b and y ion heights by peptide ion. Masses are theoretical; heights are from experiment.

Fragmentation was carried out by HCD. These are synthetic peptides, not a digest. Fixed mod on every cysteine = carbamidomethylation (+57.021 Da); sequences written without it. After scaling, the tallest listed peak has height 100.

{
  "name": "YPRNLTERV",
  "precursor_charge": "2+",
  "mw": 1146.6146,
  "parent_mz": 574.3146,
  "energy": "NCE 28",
  "MZ": [118.086, 261.123, 274.187, 417.224, 444.257, 492.783, 515.775, 531.267, 644.352, 731.405, 745.399, 874.442],
  "abundance": [6, 11, 56, 13, 59, 19, 100, 15, 14, 32, 13, 71],
  "ion": ["y1", "b2", "y2", "b3", "y7 2+", "y8 2+", "b8 2+", "b4", "b5", "y6", "b6", "b7"]
}

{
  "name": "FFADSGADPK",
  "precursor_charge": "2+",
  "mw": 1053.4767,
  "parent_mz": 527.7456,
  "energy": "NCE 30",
  "MZ": [147.113, 244.166, 295.144, 359.193, 366.181, 454.211, 481.208, 487.251, 574.283, 689.310, 760.347, 811.326, 907.416],
  "abundance": [8, 100, 33, 3, 4, 2, 2, 4, 18, 23, 71, 2, 13],
  "ion": ["y1", "y2", "b2", "y3", "b3", "y9 2+", "b4", "y5", "y6", "y7", "y8", "b8", "y9"]
}

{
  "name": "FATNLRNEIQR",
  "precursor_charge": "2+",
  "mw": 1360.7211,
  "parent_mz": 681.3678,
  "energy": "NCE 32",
  "MZ": [175.119, 219.113, 303.178, 320.160, 408.228, 416.262, 464.770, 473.741, 521.791, 545.304, 547.287, 572.315, 607.834, 659.347, 703.389, 815.448, 817.432, 946.474, 1059.558, 1143.623, 1187.617],
  "abundance": [100, 43, 17, 9, 6, 49, 11, 6, 3, 11, 7, 10, 6, 83, 16, 3, 5, 52, 36, 4, 48],
  "ion": ["y1", "b2", "y2", "b3", "y6 2+", "y3", "y7 2+", "b8 2+", "y8 2+", "y4", "b5", "y9 2+", "y10 2+", "y5", "b6", "y6", "b7", "b8", "b9", "y9", "b10"]
}

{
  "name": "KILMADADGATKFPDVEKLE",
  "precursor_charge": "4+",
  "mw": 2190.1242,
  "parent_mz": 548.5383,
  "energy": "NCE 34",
  "MZ": [148.060, 242.186, 261.145, 309.179, 336.691, 355.270, 389.239, 415.219, 426.231, 458.234, 486.311, 487.259, 488.753, 518.282, 544.276, 552.800, 557.348, 603.324, 608.324, 617.350, 638.843, 644.336, 667.354, 672.375, 681.858, 724.867, 732.377, 743.412, 787.898, 829.430, 858.439, 915.460, 976.499, 1104.594],
  "abundance": [14, 12, 17, 4, 3, 29, 32, 25, 3, 3, 38, 7, 6, 30, 3, 13, 29, 35, 3, 20, 12, 9, 42, 100, 3, 26, 10, 19, 3, 70, 9, 10, 30, 3],
  "ion": ["y1", "b2", "y2", "y5 2+", "b6 2+", "b3", "y3", "y7 2+", "y11 3+", "b9 2+", "b4", "b14 3+", "y8 2+", "y4", "b11 2+", "y9 2+", "b5", "y10 2+", "b12 2+", "y5", "y11 2+", "b18 3+", "y12 2+", "b6", "b13 2+", "y13 2+", "y6", "b7", "b15 2+", "y7", "b8", "b9", "y8", "y9"]
}

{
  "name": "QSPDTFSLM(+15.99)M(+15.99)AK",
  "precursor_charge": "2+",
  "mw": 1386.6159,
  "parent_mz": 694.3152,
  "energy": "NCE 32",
  "MZ": [147.113, 216.098, 218.150, 313.151, 365.185, 430.206, 512.221, 586.770, 625.305, 630.286, 676.294, 712.337, 859.405, 960.453, 1075.480, 1172.533, 1259.565],
  "abundance": [17, 56, 14, 3, 24, 4, 52, 63, 30, 7, 9, 100, 56, 43, 26, 60, 3],
  "ion": ["y1", "b2", "y2", "b3", "y3", "y7 2+", "y4", "y10 2+", "y5", "y11 2+", "b6", "y6", "y7", "y8", "y9", "y10", "y11"]
}

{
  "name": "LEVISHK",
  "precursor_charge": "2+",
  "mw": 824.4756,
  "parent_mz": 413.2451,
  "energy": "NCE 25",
  "MZ": [147.113, 243.134, 284.172, 292.182, 342.202, 356.703, 371.204, 484.288, 583.356, 712.399],
  "abundance": [3, 59, 7, 5, 9, 3, 18, 27, 100, 37],
  "ion": ["y1", "b2", "y2", "y5 2+", "b3", "y6 2+", "y3", "y4", "y5", "y6"]
}

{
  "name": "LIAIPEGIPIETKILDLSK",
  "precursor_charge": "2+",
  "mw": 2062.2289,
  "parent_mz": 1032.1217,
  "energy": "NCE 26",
  "MZ": [227.175, 234.145, 298.213, 347.229, 411.297, 694.413, 807.497, 826.977, 883.519, 917.567, 919.038, 1256.746, 1369.830, 1426.852, 1555.894, 1652.947, 1766.031, 1837.068],
  "abundance": [15, 2, 62, 2, 13, 12, 9, 89, 17, 2, 8, 48, 4, 5, 3, 100, 2, 3],
  "ion": ["b2", "y2", "b3", "y3", "b4", "b7", "b8", "y15 2+", "y16 2+", "y8", "y17 2+", "y11", "y12", "y13", "y14", "y15", "y16", "y17"]
}

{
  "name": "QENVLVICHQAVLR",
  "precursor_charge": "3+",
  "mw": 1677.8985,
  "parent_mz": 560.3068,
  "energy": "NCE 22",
  "MZ": [258.108, 442.232, 498.774, 548.308, 604.850, 654.384, 711.406, 775.927],
  "abundance": [6, 12, 52, 61, 100, 9, 24, 3],
  "ion": ["b2", "y7 2+", "y8 2+", "y9 2+", "y10 2+", "y11 2+", "y12 2+", "y13 2+"]
}